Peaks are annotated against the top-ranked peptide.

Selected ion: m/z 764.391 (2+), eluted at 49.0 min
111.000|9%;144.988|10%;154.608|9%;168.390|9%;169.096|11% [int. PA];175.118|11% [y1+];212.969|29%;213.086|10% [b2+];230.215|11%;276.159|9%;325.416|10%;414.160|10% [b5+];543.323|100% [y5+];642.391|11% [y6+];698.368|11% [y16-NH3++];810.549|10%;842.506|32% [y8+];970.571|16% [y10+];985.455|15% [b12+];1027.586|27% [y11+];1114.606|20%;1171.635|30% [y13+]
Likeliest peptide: DPGSGSGGASLVPAVTR (firm, 99%)
PTMs: none; Chemical formula: C63H106N20O24; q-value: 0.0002; Source protein: Solute carrier family 26 member 1 (SLC26A1, A0A3Q1M3P2); Species: Bos taurus; Observed mass: 1526.767 Da; Order not shown by the fragments: D1-P2, G3-S4, G8-A9, S10-L11, P13-T16

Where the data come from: Biological source: Bos taurus. Conditions of this sample: strain: German Holstein; material: kidney cortex and medulla; medium: total mixed ration, 15% crude protein. Cleavage enzyme: trypsin. The mass spectrometer was Q Exactive HF.